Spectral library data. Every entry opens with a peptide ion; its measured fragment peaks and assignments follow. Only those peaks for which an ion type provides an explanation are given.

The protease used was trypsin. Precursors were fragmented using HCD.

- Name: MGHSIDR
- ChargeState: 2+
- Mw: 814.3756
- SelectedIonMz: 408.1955
mz	RelativeIntensity	assignment
167.09	90	internal GH-CO
175.12	405	y1
195.09	109	internal GH
225.10	71	internal HS
273.12	67	y2-NH3
305.16	91	y5-H2O++
314.16	724	y5++
326.13	102	b3
333.67	91	y6-H2O++
342.67	336	y6++
399.19	68	parent-H2O++
403.23	84	y3
490.26	999	y4
627.33	86	y5
684.34	386	y6
Estimated probability: 99%

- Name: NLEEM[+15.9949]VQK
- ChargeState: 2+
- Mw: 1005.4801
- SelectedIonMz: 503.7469
mz	RelativeIntensity	assignment
147.11	137	y1
200.14	999	a2
211.11	48	b2-NH3
228.13	209	b2
258.14	133	y2-NH3
275.17	55	y2
357.17	38	b3
374.24	147	y3
388.12	256	internal EEM[+15.9949]-H2O
406.13	142	internal EEM[+15.9949]
521.28	58	y4
586.32	77	y5-CH4SO
632.30	41	y5-H2O
650.31	317	y5
715.36	452	y6-CH4SO
761.34	202	y6-H2O
779.36	517	y6
892.45	43	y7
Estimated probability: 99%